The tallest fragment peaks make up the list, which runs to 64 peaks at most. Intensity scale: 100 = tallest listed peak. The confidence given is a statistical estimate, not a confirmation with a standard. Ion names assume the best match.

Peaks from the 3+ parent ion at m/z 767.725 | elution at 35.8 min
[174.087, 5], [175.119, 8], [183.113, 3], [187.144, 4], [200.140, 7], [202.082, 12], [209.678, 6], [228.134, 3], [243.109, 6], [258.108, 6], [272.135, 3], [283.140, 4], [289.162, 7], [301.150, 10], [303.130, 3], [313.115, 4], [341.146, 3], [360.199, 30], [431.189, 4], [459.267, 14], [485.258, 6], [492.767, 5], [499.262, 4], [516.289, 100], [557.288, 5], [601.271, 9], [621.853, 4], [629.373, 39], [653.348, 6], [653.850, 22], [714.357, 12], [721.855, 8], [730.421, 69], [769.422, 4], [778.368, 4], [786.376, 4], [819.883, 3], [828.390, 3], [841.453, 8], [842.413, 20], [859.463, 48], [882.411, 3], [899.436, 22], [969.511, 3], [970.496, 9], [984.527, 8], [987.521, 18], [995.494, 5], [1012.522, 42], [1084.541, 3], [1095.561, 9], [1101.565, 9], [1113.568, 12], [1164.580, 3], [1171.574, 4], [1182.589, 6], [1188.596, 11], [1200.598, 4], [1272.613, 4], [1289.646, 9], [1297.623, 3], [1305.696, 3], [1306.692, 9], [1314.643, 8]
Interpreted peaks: {"175.119": "y1", "289.162": "y2", "360.199": "y3", "459.267": "y4", "516.289": "y5", "629.373": "y6", "730.421": "y7", "859.463": "y8", "987.521": "y9", "1101.565": "y10", "1188.596": "y11", "1289.646": "y12", "202.082": "b2", "301.150": "b3", "601.271": "b5", "714.357": "b6", "842.413": "b7", "899.436": "b8", "1012.522": "b9", "1113.568": "b10", "557.288": "b10 2+", "1200.598": "b11", "1314.643": "b12", "721.855": "b13 2+", "786.376": "b14 2+", "272.135": "y2-NH3", "499.262": "y5-NH3", "841.453": "y8-H2O", "969.511": "y9-H2O", "970.496": "y9-NH3", "485.258": "y9-H2O 2+", "1084.541": "y10-NH3", "1171.574": "y11-NH3", "1272.613": "y12-NH3", "283.140": "b3-H2O", "882.411": "b8-NH3", "995.494": "b9-NH3", "1095.561": "b10-H2O", "1182.589": "b11-H2O", "1297.623": "b12-NH3", "828.390": "b15-NH3 2+", "174.087": "a2", "984.527": "a9", "228.134": "GVA internal", "243.109": "NQ internal", "258.108": "QE internal", "303.130": "TSN internal", "431.189": "TSNQ internal"}
Best hit: NSVYHLQGITSNQETIGVANR
Confidence in the match: secure
PTMs: none
Calculated mass: 2300.1509 Da
Intensity explained: 88%
Bonds covered: 18 of 20
Order taken from the database: N1-S2, Y4-H5

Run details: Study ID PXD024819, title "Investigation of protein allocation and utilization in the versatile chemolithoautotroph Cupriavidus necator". Organism: Cupriavidus necator H16. Conditions of this sample: strain: H16 (DSM 428); genome: GCA_000009285.2; material: whole cells; setting: chemostat steady state; medium: minimal medium, ammonium limitation (fructose carbon source); dilution rate: 0.20 per hour. Protease used: trypsin. MS2 spectra: HCD, acquired on Q Exactive HF.